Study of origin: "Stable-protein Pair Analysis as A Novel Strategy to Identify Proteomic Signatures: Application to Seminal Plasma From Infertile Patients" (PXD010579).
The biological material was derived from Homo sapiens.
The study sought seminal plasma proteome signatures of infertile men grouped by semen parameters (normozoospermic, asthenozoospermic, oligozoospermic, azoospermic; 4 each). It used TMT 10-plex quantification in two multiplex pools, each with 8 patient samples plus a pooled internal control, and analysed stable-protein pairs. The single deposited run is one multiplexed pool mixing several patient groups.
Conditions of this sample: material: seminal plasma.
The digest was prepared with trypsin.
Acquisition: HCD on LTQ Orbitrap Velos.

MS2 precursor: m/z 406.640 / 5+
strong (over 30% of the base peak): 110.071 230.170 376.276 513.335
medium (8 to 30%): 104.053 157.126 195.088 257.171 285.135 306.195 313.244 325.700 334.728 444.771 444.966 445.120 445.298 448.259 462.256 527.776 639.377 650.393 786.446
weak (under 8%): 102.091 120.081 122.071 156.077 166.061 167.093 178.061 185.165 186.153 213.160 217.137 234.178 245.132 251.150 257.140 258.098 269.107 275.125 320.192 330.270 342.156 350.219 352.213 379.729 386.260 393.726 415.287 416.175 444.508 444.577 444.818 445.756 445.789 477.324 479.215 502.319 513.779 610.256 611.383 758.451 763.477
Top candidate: SK[TMT6plex]GHFHMIVIHHK[TMT6plex]
Conf.: confident, 99%
Chemical formula: C88[13C]8H151N25[15N]2O19S
Monoisotopic mass: 2028.1609 Da
Matched intensity: 72%
Bond coverage: 10 of 12
Organism: Homo sapiens
Order not shown by the fragments: S1-K2, I8-V9
Peak annotations: {"immonium H": 110.071, "cleaved tag": 230.170, "y1+": 376.276, "y2+": 513.335, "y2++": 257.171, "b6++": 462.256, "b2+": 445.298, "y3++": 325.700, "int. GH": 195.088, "immonium M": 104.053, "y3+": 650.393, "b7++": 527.776, "int. HF": 285.135, "b5+": 786.446, "b4+": 639.377, "immonium F": 120.081, "int. GH-CO": 167.093, "a5+": 758.451, "int. HH": 275.125, "int. HF-CO": 257.140, "int. GHF": 342.156, "int. MI-CO": 217.137, "int. FHM": 416.175, "int. IH": 251.150, "a4+": 611.383, "int. HM": 269.107, "int. VIH": 350.219, "b4++": 320.192, "b5++": 393.726, "int. IV-CO": 185.165, "b3+": 502.319, "int. K[TMT6plex]G": 415.287, "int. MI": 245.132, "int. IV": 213.160, "int. GHFH": 479.215, "y4+": 763.477}